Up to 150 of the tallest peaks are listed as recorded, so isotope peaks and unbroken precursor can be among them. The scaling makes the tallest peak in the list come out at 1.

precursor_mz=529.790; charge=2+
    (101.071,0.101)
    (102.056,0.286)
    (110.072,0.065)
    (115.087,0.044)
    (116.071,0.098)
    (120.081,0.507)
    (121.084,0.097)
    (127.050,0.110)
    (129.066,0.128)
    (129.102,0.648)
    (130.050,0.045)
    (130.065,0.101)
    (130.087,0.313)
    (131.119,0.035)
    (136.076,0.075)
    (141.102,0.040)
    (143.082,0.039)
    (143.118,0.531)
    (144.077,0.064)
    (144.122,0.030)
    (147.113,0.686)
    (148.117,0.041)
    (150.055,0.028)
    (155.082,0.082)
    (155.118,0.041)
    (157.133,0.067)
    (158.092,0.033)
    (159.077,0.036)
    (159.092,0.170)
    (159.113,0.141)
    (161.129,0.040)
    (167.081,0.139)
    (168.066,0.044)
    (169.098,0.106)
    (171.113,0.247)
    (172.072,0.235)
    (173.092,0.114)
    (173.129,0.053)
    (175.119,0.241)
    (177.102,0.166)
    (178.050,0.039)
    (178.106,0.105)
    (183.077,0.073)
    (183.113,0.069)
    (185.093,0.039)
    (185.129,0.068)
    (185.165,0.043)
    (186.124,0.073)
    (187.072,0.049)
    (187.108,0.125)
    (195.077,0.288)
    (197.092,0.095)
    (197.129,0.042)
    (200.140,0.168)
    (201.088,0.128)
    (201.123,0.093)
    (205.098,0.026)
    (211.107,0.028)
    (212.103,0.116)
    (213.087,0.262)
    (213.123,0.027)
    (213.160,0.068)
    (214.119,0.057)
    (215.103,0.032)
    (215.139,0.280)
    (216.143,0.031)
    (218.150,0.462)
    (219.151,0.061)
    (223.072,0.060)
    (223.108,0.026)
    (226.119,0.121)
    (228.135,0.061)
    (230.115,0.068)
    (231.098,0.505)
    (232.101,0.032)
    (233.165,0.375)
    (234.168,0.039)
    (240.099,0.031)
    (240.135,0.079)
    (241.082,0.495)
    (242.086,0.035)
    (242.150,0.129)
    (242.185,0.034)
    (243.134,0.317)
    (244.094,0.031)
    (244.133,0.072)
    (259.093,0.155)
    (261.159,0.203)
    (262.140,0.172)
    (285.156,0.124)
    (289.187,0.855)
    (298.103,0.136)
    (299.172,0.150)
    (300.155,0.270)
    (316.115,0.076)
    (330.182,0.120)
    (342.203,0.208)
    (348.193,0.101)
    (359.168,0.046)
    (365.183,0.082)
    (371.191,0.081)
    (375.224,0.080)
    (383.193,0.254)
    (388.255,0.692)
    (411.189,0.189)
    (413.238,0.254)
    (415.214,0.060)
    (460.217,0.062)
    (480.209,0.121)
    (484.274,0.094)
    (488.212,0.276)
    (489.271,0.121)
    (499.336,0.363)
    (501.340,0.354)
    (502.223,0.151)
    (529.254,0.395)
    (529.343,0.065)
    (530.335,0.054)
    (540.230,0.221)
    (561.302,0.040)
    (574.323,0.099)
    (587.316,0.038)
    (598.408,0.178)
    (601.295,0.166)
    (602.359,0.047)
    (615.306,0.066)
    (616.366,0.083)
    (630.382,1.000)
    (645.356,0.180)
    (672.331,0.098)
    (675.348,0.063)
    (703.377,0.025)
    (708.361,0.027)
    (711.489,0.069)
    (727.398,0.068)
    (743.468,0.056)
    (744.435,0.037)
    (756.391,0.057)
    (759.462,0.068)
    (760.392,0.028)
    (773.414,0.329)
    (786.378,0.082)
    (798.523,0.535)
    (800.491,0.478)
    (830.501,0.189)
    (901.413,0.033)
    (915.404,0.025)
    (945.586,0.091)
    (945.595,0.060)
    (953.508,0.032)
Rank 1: no peptide assigned
Precursor neutral mass: 1057.565 Da

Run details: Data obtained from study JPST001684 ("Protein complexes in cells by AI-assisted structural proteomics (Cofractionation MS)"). Sample source (organism): Bacillus subtilis subsp. subtilis str. 168. Conditions of this sample: strain: 168. Protein cleavage by trypsin. Spectra from Q Exactive.